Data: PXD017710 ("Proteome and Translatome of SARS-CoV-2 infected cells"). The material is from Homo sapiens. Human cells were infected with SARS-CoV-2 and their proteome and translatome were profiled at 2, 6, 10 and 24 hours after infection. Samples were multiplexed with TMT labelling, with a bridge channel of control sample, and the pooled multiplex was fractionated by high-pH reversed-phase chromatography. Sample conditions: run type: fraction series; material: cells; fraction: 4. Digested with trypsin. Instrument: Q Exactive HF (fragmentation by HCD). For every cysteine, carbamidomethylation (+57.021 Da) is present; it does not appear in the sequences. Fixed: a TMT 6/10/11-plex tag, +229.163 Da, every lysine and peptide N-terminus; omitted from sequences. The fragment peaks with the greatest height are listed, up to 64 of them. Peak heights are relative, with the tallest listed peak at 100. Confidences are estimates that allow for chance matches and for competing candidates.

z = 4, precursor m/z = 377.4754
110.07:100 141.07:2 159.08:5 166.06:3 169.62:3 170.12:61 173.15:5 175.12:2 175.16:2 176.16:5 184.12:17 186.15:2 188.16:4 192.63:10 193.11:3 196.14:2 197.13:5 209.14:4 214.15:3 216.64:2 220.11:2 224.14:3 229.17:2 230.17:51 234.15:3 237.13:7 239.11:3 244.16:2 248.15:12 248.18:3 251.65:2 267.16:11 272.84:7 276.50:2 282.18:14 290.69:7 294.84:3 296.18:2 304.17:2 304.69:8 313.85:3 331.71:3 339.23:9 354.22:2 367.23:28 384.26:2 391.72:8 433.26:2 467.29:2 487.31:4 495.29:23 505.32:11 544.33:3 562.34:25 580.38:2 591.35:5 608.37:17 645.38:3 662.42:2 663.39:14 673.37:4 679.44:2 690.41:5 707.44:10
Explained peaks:
505.32 → y2
562.34 → y3
663.39 → y4
367.23 → b1
184.12 → b1 2+
495.29 → b2
248.15 → b2 2+
608.37 → b3
304.69 → b3 2+
707.44 → b4
354.22 → b4 2+
487.31 → y2-H2O
244.16 → y2-H2O 2+
544.33 → y3-H2O
645.38 → y4-H2O
391.72 → y5-H2O 2+
591.35 → b3-NH3
296.18 → b3-NH3 2+
690.41 → b4-NH3
339.23 → a1
467.29 → a2
580.38 → a3
679.44 → a4
141.07 → int(TG-H2O)
159.08 → int(TG)
209.14 → int(VH-CO)
237.13 → int(VH)
239.11 → int(HT)
110.07 → Imm-H
230.17 → whole tag
Proposed peptide: HQLVHTGEK
How sure: 0.90
PTMs: only the fixed ones; Intensity explained: 67%; Precursor neutral mass: 1505.872 Da